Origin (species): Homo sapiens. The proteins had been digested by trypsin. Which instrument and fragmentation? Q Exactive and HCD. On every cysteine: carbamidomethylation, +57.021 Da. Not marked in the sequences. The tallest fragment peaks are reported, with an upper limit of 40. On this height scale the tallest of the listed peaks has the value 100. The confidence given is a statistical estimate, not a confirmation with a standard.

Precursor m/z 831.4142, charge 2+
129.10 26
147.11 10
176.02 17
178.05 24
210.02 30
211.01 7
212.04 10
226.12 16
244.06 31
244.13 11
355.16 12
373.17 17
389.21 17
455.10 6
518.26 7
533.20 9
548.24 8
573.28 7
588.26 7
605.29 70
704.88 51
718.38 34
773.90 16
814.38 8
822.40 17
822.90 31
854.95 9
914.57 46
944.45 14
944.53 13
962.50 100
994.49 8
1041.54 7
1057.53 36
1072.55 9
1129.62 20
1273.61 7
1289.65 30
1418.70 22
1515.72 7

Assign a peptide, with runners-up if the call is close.
* DKECGQLLISENQK (prob. 0.99)

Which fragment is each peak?
y5 = 605.29 | b9 = 1057.53 | y6 = 718.38 | p-NH3²⁺ = 822.90 | y11 = 1289.65 | y1-H2O = 129.10 | y12 = 1418.70 | y10 = 1129.62 | p-H2O²⁺ = 822.40 | b3 = 373.17 | y3 = 389.21 | y13²⁺ = 773.90 | b2-H2O = 226.12 | b8 = 944.45 | b3-H2O = 355.16 | b2 = 244.13 | y1 = 147.11 | b4 = 533.20 | y4 = 518.26 | b11 = 1273.61 | y5-NH3 = 588.26 | b13 = 1515.72